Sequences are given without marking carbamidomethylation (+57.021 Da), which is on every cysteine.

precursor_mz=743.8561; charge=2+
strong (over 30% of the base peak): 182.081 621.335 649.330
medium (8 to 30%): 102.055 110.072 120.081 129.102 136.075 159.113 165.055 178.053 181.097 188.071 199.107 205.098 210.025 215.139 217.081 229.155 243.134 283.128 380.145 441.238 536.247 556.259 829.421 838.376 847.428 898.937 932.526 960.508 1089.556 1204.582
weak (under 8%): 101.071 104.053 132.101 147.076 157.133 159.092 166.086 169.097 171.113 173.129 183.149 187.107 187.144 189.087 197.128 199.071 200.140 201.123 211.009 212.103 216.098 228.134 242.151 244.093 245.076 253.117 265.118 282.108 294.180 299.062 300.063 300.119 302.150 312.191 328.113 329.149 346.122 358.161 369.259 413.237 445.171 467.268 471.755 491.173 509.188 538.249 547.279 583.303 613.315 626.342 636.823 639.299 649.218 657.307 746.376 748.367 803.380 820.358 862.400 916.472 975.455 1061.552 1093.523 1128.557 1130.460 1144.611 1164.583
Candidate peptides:
- RDTYIPTIEDTY [99%]
PTMs: none
Mass error: -0.7 ppm
Share of listed intensity explained: 48%
Bond coverage: 8 of 11
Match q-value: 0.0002
From protein: GTP-binding protein Di-Ras1 (DIRAS1, O95057)
Position in protein: 33-44
Protein's organism: Homo sapiens
Precursor neutral mass: 1485.698 Da
Order not fixed by the main ion series: R1-Y4
Peak assignments:
- y1, 182.081
- y2, 283.128
- y7, 838.376
- b4, 536.247
- b5, 649.330
- b6, 746.376
- b7, 847.428
- b8, 960.508
- b9, 1089.556
- b10, 1204.582
- y2-H2O, 265.118
- y3-H2O, 380.145
- y4-H2O, 509.188
- b7-H2O, 829.421
- b8-H2O++, 471.755
- a5, 621.335
- a9, 1061.552
- internal IPT-H2O, 294.180
- internal IPT, 312.191
- internal EDT-H2O, 328.113
- internal EDT, 346.122
- internal IED, 358.161
- internal PTIED, 556.259
- internal PTIEDT, 657.307
- immonium E, 102.055
- immonium Y, 136.075

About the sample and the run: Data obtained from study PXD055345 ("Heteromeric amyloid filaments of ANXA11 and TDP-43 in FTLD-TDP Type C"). Sample organism: Homo sapiens. The sample: material: prefrontal cortex, sarkosyl-insoluble filament extract; clinical group: FTLD-TDP type C; extract: sarkosyl-insoluble, chymotrypsin digest; fraction: 2. The digestion used chymotrypsin. Run on Q Exactive Plus, fragmented with HCD.